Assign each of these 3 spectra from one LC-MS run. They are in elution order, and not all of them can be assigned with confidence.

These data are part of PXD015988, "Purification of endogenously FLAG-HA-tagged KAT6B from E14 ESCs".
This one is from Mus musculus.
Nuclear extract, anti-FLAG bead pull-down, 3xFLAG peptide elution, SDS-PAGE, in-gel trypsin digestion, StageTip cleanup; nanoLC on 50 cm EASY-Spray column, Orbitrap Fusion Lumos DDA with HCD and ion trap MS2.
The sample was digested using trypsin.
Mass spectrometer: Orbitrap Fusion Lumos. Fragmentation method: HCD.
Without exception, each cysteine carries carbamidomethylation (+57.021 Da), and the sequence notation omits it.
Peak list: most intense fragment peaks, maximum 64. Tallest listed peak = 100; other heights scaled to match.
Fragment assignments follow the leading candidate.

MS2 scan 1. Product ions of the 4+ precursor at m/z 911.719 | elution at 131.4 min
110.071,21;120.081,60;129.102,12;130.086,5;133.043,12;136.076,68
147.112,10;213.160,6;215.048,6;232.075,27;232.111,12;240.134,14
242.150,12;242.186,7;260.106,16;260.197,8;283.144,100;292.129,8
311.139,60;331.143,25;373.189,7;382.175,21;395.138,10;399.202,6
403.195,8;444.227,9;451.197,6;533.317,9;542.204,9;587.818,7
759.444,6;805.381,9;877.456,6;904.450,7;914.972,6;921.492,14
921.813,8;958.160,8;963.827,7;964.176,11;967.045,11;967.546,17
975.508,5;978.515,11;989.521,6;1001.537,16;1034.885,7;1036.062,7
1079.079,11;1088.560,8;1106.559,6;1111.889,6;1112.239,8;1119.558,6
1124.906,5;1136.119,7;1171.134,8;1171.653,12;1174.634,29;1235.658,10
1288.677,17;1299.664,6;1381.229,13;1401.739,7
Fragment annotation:
H immonium: 110.071
F immonium: 120.081
y1-18: 129.102
y1-17: 130.086
C(cam) immonium: 133.043
Y immonium: 136.076
y1: 147.112
int. VL: 213.160
int. AC: 232.075
int. CV-28: 232.111
int. LQ: 242.150
y2-18: 242.186
int. CV: 260.106
y2: 260.197
a2: 283.144
int. QY: 292.129
b2: 311.139
int. ACV: 331.143
int. CVL: 373.189
b3: 382.175
int. YAC: 395.138
int. ACVL: 444.227
y4: 533.317
b4: 542.204
y10^2+: 587.818
y7: 877.456
y25^3+: 963.827
y17^2+: 967.045
y17^2+ iso1: 967.546
y8: 978.515
y26^3+: 1001.537
y19^2+: 1079.079
y21^2+: 1171.134
y10: 1174.634
y22^2+: 1235.658
y11: 1288.677
y24^2+: 1381.229
y12: 1401.739
Proposed peptides:
1) FYACVLQYQEALSHPLALHLNPVTNMVCLLK picked at isotope +1 (prob. 90%)
Measured neutral mass: 3642.847 Da (M+1 peak)

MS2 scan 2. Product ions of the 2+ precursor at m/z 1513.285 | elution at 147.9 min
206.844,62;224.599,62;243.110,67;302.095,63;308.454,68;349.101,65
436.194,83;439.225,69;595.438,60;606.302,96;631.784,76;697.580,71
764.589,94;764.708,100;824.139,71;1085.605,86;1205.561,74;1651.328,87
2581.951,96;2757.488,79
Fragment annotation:
b2: 243.110
y3: 436.194
b4-18: 439.225
y5: 606.302
y10: 1085.605
b10-17: 1205.561
Proposed peptides:
1) NQTLLYNLFDISQSAQTPVAVIGLTCR picked at isotope +3 (prob. 50%)
2) NQTLLYN(deam)LFDISQSAQTPVAVIGLTCR picked at isotope +2 (prob. 5%)
The extra dalton could be deamidation or an isotope peak.
Measured neutral mass: 3024.555 Da (M+3 peak)

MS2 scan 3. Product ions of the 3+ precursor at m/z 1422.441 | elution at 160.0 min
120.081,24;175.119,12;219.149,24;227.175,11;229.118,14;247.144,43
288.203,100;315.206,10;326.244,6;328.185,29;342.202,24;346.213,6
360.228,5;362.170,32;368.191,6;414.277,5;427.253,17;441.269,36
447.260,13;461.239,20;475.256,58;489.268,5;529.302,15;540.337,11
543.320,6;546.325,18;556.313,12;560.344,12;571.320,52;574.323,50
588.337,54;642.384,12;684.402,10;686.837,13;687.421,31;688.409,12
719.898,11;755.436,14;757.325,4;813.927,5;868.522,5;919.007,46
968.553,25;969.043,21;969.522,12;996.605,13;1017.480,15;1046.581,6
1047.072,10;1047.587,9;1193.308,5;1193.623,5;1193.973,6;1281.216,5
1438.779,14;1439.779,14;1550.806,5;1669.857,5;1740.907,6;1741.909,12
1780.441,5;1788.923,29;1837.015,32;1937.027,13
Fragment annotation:
F immonium: 120.081
y1: 175.119
a2: 219.149
int. LL: 227.175
int. DL: 229.118
b2: 247.144
y2: 288.203
int. VDL: 328.185
int. DLL: 342.202
b3: 346.213
int. FVD: 362.170
int. PAAQ: 368.191
int. VDLL: 441.269
b4: 461.239
int. FVDL: 475.256
a5: 546.325
b5-18: 556.313
y5: 571.320
b5: 574.323
y6: 684.402
y13^2+: 719.898
y7: 755.436
y15^2+: 813.927
y8: 868.522
y17^2+: 919.007
y18^2+: 968.553
y9: 996.605
y20^2+: 1046.581
y24^2+: 1281.216
y13: 1438.779
y13 iso1: 1439.779
y30^2+: 1669.857
y32^2+: 1740.907
y33-18^2+: 1780.441
y17: 1837.015
Proposed peptides:
1) VFVDLLPAAQCTQFIN(deam)QLLGVVPLSTPTEDKLALPADIR picked at isotope +1 (prob. 50%)
2) VFVDLLPAAQCTQFINQLLGVVPLSTPTEDKLALPADIR picked at isotope +2 (prob. 25%)
3) VFVDLLPAAQCTQFINQ(deam)LLGVVPLSTPTEDKLALPADIR picked at isotope +1 (prob. 10%)
The extra dalton could be deamidation or an isotope peak.
Measured neutral mass: 4264.301 Da (M+1 peak)